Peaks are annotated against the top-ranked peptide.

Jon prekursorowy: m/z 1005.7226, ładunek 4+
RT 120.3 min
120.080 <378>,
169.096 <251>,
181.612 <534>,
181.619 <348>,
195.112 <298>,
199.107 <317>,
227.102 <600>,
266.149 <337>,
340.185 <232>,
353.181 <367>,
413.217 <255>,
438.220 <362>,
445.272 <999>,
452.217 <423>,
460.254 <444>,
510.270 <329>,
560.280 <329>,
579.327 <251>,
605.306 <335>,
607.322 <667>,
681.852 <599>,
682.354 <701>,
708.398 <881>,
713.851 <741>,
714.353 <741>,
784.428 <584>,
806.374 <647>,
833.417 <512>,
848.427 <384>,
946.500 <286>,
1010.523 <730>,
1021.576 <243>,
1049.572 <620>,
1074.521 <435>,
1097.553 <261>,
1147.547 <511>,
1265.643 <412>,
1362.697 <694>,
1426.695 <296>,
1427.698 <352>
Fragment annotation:
| m/z | ion |
|---|---|
| 848.43 | y8 |
| 1074.52 | y10 +PE |
| 1426.70 | y14 |
| 713.85 | y14++ |
| 784.43 | y8-CH4SO |
| 1010.52 | y10-CH4SO |
| 1097.55 | y11-CH4SO |
| 1265.64 | y13-CH4SO |
| 1362.70 | y14-CH4SO |
| 681.85 | y14-CH4SO++ |
| 445.27 | b2-H3PO4 |
| 806.37 | b5-H3PO4 |
| 1147.55 | b8-H3PO4 |
| 266.15 | int APP |
| 340.19 | int PEL |
| 353.18 | int PPAS |
| 413.22 | int PPAF |
| 460.25 | int PPPPA |
| 510.27 | int PPPAF |
| 607.32 | int PPPPAF |
| 120.08 | imm(F) |
| 682.35 | y14-CH4SO++ iso1 |
| 714.35 | y14++ iso1 |
| 1427.70 | y14 iso1 |
Interpretation: (+304.21)-S(+79.97)APPS(+79.97)PPFPPPPAFPELAAC(+57.02)TPPASPEPM(+15.99)SALASR - 60%; alternatively other - 40%

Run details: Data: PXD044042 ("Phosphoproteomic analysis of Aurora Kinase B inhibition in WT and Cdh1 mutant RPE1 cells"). Derived from Homo sapiens. The sample: strain: RPE1; material: cells; tmt mix: wild type and Cdh1 mutant, barasertib and untreated. The digesting enzyme was trypsin. Instrument and fragmentation method: Orbitrap Eclipse, HCD.